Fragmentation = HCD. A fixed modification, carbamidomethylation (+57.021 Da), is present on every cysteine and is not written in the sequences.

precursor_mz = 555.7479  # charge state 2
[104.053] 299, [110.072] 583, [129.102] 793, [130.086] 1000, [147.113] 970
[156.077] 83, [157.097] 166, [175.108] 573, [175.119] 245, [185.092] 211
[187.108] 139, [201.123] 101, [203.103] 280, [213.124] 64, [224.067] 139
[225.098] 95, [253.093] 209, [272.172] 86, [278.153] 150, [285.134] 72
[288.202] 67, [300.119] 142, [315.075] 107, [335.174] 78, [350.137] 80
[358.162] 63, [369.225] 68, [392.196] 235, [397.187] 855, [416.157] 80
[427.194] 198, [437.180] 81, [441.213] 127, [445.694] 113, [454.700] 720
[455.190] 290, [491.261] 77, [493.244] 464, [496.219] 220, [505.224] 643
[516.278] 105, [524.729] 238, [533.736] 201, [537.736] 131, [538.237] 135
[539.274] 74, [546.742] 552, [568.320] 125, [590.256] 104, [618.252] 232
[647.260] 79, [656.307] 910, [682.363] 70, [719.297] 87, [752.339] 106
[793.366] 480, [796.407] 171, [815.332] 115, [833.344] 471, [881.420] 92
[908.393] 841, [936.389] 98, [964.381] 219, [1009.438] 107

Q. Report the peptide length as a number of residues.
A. It has 10 residues.

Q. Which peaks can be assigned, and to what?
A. 104.053 = imm(M) | 110.072 = imm(H) | 129.102 = y1-H2O+ | 130.086 = y1-NH3+ | 147.113 = y1+ | 175.108 = a2+ | 185.092 = b2-H2O+ | 203.103 = b2+ | 225.098 = internal DH-CO | 253.093 = internal DH | 278.153 = y2+ | 300.119 = b3-H2O+ | 335.174 = y3+ | 392.196 = y4+ | 397.187 = y7++ | 416.157 = internal DHY | 427.194 = a4+ | 437.180 = b4-H2O+ | 445.694 = y8-H2O++ | 454.700 = y8++ | 455.190 = b4+ | 493.244 = y5+ | 496.219 = y9-H2O++ | 505.224 = y9++ | 546.742 = parent-H2O++ | 590.256 = a5+ | 618.252 = b5+ | 656.307 = y6+ | 719.297 = b6+ | 793.366 = y7+ | 815.332 = b8-H2O+ | 833.344 = b8+ | 908.393 = y8+ | 936.389 = a9+ | 964.381 = b9+ | 1009.438 = y9+

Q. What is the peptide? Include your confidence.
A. TTDHYTGGMK
Estimated probability: 99%

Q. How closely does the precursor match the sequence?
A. The mass error is +0.1 ppm, as the calculated m/z is 555.7479.

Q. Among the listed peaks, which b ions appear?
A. b2, b4, b5, b6, b8 and b9.

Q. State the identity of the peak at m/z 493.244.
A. m/z: 493.244 | Ion: y5+ | Description: the last 5 residues (TGGMK), charge 1+

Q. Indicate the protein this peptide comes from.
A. Ceruloplasmin (CP, P00450), residues 701 to 710.